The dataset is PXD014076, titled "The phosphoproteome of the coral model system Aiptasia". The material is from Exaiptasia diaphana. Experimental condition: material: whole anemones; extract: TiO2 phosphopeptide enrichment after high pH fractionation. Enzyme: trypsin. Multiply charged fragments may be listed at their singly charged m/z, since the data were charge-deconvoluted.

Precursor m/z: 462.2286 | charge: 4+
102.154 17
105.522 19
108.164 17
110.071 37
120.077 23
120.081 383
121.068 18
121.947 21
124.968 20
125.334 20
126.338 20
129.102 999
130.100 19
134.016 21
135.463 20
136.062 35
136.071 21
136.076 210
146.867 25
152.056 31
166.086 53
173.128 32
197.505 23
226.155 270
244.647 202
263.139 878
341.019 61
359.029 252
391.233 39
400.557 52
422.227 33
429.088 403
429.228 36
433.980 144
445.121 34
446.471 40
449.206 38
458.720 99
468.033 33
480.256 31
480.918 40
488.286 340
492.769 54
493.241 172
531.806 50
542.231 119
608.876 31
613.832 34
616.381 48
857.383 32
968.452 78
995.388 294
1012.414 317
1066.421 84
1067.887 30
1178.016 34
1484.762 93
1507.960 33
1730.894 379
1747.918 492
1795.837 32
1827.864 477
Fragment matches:
mz,ion
166.09,y1+ +F
263.14,y2+ +P
391.23,y3+ +K
488.29,y4+ +P
244.65,y4++
616.38,y5+ +K
531.81,y9++
400.56,y10+++ +H
1012.41,b8+
542.23,b9++ +A
995.39,b8-NH3+
1066.42,b9-NH3+
493.24,b9-H3PO4++
226.16,internal-KP
110.07,Imm-H
120.08,Imm-F
136.08,Imm-Y
Candidate sequences: {"KYSTS[+79.9663]HLDAFKPKPF": 0.45, "KY[+79.9663]STSHLDAFKPKPF": 0.25, "KYS[+79.9663]TSHLDAFKPKPF": 0.15, "KYST[+79.9663]SHLDAFKPKPF": 0.05}
Species: Exaiptasia diaphana
Neutral mass: 1844.885 Da